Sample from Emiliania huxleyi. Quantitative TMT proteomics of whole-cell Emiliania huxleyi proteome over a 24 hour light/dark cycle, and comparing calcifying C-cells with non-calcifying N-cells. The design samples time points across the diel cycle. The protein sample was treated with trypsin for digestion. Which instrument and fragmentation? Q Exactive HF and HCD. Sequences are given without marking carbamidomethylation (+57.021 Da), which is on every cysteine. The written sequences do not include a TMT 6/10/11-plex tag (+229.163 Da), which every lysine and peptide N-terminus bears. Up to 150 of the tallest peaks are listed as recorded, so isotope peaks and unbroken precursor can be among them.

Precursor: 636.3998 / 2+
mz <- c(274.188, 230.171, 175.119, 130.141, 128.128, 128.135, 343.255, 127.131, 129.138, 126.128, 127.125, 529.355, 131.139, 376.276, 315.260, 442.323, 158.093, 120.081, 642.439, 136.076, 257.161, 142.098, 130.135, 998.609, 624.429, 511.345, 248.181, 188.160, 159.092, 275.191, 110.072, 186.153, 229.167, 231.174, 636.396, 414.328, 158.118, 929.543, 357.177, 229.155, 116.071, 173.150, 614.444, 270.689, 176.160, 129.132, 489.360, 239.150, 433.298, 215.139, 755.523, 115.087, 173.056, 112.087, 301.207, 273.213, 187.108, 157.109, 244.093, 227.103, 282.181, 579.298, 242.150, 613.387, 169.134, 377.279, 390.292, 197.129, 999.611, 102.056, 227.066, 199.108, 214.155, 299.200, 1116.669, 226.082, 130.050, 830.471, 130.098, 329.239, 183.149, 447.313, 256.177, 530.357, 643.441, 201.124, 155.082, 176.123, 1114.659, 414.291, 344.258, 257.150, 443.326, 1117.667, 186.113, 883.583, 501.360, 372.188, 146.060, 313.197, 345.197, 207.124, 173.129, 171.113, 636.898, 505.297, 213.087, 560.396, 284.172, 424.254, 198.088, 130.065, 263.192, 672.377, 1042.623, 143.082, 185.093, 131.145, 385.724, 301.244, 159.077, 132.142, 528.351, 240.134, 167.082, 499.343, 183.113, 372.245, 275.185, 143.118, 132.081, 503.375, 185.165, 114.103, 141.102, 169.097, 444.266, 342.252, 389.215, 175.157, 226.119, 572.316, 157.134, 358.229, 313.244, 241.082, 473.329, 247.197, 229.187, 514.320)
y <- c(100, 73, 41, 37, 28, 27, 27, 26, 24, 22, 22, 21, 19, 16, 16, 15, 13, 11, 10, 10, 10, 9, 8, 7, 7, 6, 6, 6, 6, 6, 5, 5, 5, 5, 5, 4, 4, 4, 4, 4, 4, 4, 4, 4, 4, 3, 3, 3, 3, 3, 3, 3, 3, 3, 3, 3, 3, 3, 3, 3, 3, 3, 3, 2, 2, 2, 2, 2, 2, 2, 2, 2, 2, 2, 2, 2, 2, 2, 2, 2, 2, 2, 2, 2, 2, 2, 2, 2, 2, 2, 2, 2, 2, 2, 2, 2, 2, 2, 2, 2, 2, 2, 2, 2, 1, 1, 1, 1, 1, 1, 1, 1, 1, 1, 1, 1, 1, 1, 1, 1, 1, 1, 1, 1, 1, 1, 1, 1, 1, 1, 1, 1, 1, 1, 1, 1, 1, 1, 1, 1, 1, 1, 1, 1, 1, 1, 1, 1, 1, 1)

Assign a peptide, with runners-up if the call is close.
  LVSILQDVR (99%)

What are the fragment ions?
112.087 -> imm(R-NH3), 126.128 -> tag reporter, 127.125 -> tag reporter, 127.131 -> tag reporter, 128.128 -> tag reporter, 128.135 -> tag reporter, 129.132 -> tag reporter, 129.138 -> tag reporter, 130.135 -> tag reporter, 130.141 -> tag reporter, 131.139 -> tag reporter, 131.145 -> tag reporter, 132.142 -> tag reporter 13C, 157.109 -> y1-H2O, 158.093 -> y1-NH3, 169.097 -> internal-VS-H2O, 173.129 -> internal-SI-CO, 175.119 -> y1, 176.123 -> y1 13C, 183.113 -> internal-SI-H2O, 187.108 -> internal-VS, 201.124 -> internal-SI, 214.155 -> internal-LQ-CO, 230.171 -> whole tag, 231.174 -> whole tag 13C, 242.150 -> internal-LQ, 244.093 -> internal-QD, 256.177 -> y2-H2O, 257.161 -> y2-NH3, 274.188 -> y2, 275.191 -> y2 13C, 315.260 -> a1, 343.255 -> b1, 344.258 -> b1 13C, 357.177 -> internal-LQD, 372.188 -> y3-NH3, 389.215 -> y3, 414.328 -> a2, 442.323 -> b2, 443.326 -> b2 13C, 501.360 -> a3, 511.345 -> b3-H2O, 529.355 -> b3, 530.357 -> b3 13C, 614.444 -> a4, 624.429 -> b4-H2O, 636.396 -> p^2+, 636.898 -> p^2+ 13C, 642.439 -> b4, 643.441 -> b4 13C, 755.523 -> b5, 830.471 -> y7, 883.583 -> b6, 929.543 -> y8, 998.609 -> b7, 999.611 -> b7 13C